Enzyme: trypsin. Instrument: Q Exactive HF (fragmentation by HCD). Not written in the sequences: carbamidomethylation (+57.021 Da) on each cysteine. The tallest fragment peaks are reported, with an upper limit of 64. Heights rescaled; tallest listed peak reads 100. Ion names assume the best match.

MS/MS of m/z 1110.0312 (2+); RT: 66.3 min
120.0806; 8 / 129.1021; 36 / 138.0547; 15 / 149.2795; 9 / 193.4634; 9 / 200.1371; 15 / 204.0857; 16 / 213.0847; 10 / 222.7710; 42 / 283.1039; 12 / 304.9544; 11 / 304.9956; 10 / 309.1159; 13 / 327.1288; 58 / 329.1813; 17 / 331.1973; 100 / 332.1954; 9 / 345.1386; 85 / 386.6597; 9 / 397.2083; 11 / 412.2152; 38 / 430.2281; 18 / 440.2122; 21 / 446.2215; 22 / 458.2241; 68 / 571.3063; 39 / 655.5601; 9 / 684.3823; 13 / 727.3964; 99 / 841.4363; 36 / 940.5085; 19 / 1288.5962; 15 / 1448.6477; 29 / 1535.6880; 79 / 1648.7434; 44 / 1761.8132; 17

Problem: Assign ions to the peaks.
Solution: [(331.1973, "y3"), (446.2215, "y4"), (727.3964, "y7"), (841.4363, "y8"), (940.5085, "y9"), (1288.5962, "y12"), (1448.6477, "y13"), (1535.6880, "y14"), (1648.7434, "y15"), (345.1386, "b3"), (458.2241, "b4"), (571.3063, "b5"), (684.3823, "b6"), (129.1021, "y1-H2O"), (213.0847, "b2-H2O"), (327.1288, "b3-H2O"), (440.2122, "b4-H2O"), (430.2281, "a4"), (329.1813, "int. TNI"), (397.2083, "int. PALD")]

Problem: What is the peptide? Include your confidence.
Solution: ETNILLSCTCSVNPALDPSK
Probability correct: 99%